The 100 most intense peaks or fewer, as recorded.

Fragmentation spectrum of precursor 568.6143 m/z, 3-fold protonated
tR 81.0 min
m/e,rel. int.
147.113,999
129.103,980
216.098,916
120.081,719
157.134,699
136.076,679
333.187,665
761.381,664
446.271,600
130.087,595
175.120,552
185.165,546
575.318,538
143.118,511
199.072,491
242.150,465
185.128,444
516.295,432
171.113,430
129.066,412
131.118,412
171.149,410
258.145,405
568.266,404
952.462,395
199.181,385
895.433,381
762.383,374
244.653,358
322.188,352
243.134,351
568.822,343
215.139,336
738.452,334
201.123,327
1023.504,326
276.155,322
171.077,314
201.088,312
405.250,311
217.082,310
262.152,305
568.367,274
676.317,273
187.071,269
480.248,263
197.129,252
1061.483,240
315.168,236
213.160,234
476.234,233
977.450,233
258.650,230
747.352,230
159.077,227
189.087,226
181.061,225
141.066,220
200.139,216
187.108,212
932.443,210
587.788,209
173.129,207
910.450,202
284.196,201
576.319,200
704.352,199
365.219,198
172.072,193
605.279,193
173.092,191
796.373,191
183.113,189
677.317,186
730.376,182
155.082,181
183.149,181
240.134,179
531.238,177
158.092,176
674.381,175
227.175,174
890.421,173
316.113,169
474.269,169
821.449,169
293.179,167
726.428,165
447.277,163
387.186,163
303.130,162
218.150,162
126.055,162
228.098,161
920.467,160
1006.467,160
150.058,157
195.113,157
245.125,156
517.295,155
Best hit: TNSQVLESDHIFGEK
Reliability: 0.99
Lower-ranked matches: none
Share of listed intensity explained: 24%
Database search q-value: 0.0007
From protein: UDP-Glucose Glycoprotein glucosylTransferase (uggt-1, Q9GPA0)
Position in protein: 150-164
Organism: Caenorhabditis elegans
Neutral mass: 1702.821 Da
Order taken from the database: T1-N2, Q4-V5, S8-D9, H10-I11, F12-G13
What each peak is: [(120.081, "immonium F"), (129.103, "y1-H2O"), (130.087, "y1-NH3"), (147.113, "y1"), (199.072, "b2-NH3"), (216.098, "b2"), (258.145, "y2-H2O"), (276.155, "y2"), (303.130, "b3"), (315.168, "y3-H2O"), (480.248, "y4"), (575.318, "y5-H2O"), (576.319, "y5-H2O 13C"), (587.788, "y10^2"), (730.376, "y6"), (932.443, "y8"), (1061.483, "y9")]

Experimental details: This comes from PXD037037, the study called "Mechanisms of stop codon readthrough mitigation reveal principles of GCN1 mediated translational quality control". Organisms in this study: Caenorhabditis elegans and Homo sapiens. Protease used: trypsin. Run on Q Exactive HF, fragmented with HCD.